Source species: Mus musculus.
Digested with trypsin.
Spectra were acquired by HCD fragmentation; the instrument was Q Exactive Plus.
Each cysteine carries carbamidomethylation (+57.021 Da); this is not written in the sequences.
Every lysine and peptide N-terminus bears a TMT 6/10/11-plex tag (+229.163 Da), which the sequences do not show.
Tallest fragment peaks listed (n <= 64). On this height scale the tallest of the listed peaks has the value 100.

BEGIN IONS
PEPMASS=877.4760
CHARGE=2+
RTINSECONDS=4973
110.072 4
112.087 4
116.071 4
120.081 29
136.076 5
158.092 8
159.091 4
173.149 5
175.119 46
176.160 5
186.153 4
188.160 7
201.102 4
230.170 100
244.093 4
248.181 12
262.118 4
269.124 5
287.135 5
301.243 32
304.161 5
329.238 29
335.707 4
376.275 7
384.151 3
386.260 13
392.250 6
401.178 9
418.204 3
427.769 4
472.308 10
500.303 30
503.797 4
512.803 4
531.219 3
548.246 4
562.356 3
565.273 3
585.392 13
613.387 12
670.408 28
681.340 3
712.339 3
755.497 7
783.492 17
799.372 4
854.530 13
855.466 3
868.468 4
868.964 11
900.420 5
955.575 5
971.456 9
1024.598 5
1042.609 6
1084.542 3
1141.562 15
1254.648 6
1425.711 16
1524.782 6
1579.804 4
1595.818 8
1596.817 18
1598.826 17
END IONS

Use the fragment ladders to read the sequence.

The precursor has m/z 877.4760 and charge 2+, which gives a neutral mass of 1752.937 Da.

y series (read from the C-terminus; start 19.018, water plus a proton):
y1 175.119: +156.101 = R
y2 304.161: +129.042 = E
y3 418.204: +114.043 = N
y4 565.273: +147.069 = F
y5 712.339: +147.066 = F
y6 799.372: +87.033 = S
y7 900.420: +101.048 = T
y8 971.456: +71.036 = A
y9 1084.542: +113.086 = L/I
y10 1141.562: +57.020 = G
y11 1254.648: +113.086 = L/I
y13 1425.711: +171.063 = possibly G + N (order not shown)
From: last y ion; to: whole peptide (MH+); difference: 328.23 = V with the terminal +229.16

b series read N-terminus first; origin at a proton (1.007):
b1 329.238: +328.231 = V with the terminal +229.16
b2 386.260: +57.022 = G
b3 500.303: +114.043 = N
b4 613.387: +113.084 = L/I
b5 670.408: +57.021 = G
b6 783.492: +113.084 = L/I
b7 854.530: +71.038 = A
b8 955.575: +101.045 = T
b9 1042.609: +87.034 = S

The match is VGNLGLATSFFNER (calculated mass 1752.936 Da). These steps cannot tell L from I.

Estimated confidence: firm
Assignments: 112.09 immonium R-NH3 | 120.08 immonium F | 158.09 y1-NH3+ | 175.12 y1+ | 230.17 tag ion | 244.09 internal NE | 262.12 internal FN | 287.14 y2-NH3+ | 301.24 a1+ | 304.16 y2+ | 329.24 b1+ | 386.26 b2+ | 401.18 y3-NH3+ | 418.20 y3+ | 472.31 a3+ | 500.30 b3+ | 548.25 y4-NH3+ | 565.27 y4+ | 585.39 a4+ | 613.39 b4+ | 670.41 b5+ | 712.34 y5+ | 755.50 a6+ | 783.49 b6+ | 799.37 y6+ | 854.53 b7+ | 868.47 precursor-H2O++ | 868.96 precursor-NH3++ | 900.42 y7+ | 955.58 b8+ | 971.46 y8+ | 1024.60 b9-H2O+ | 1042.61 b9+ | 1084.54 y9+ | 1141.56 y10+ | 1254.65 y11+ | 1425.71 y13+